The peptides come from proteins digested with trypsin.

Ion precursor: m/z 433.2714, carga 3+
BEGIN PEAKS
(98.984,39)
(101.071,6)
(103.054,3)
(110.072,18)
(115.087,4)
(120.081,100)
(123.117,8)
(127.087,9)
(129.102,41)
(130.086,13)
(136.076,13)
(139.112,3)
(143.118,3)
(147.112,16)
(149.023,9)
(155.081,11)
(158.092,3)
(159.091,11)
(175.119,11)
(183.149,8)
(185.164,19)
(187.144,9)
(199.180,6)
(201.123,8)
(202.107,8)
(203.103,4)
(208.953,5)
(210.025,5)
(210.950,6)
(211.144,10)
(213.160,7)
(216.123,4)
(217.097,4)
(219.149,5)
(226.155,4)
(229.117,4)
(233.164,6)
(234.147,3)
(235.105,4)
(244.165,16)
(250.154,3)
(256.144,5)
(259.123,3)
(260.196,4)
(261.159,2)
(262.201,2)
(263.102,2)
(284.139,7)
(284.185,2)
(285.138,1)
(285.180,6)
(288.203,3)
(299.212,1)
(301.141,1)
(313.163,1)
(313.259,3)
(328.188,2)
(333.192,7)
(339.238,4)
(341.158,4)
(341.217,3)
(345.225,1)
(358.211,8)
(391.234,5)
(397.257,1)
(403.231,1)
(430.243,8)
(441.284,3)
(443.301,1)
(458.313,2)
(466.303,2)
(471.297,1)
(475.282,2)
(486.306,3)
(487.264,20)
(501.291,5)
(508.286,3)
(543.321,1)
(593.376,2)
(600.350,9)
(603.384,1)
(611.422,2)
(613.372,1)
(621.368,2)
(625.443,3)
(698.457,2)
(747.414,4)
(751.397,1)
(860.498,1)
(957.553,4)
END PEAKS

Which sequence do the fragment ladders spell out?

At charge 3+, a precursor m/z of 433.2714 gives a neutral mass of 1296.792 Da.

y series, C-terminal end first, starting from the mass of water plus a proton (19.018):
y1 147.112: +128.094 = K
y2 333.192: +186.080 = W
y3 430.243: +97.051 = P
y4 487.264: +57.021 = G
y5 600.350: +113.086 = L/I
y6 747.414: +147.064 = F
y7 860.498: +113.084 = L/I
y8 957.553: +97.055 = P
Going from the last y ion to the whole peptide (MH+): 340.25 = a gap of unknown composition

b series (read from the N-terminus; start 1.007, a proton):
b2 213.160: +212.153 = maybe L/I + V; order not shown
b? 698.457: +485.297 = a gap of unknown composition

Between the cleavages of b 213.160 and y 957.553, by the precursor mass: 128.09 = K

Putting the steps together: [212.153]KPLFLGPWK. This is not a full sequence. L stands for leucine or isoleucine, which have the same mass.

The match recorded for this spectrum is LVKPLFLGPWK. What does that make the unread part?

212.153: LV, 212.152 by calculation
Its calculated mass is 1296.796 Da, and the precursor gives 1296.792.

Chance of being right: 0.99
Ions assigned:
  147.112 y(1)
  333.192 y(2)
  430.243 y(3)
  487.264 y(4)
  600.350 y(5)
  747.414 y(6)
  860.498 y(7)
  957.553 y(8)
  543.321 y(9)²⁺
  213.160 b(2)
  698.457 b(6)
  129.102 y(1)-H2O
  130.086 y(1)-NH3
  211.144 b(4)-NH3²⁺
  341.217 b(6)-NH3²⁺
  185.164 a(2)
  313.259 a(3)
  339.238 internal-KPL
  341.158 internal-GPW
  358.211 internal-PLF
  471.297 internal-PLFL
  486.306 internal-KPLF
  120.081 imm F
  159.091 imm W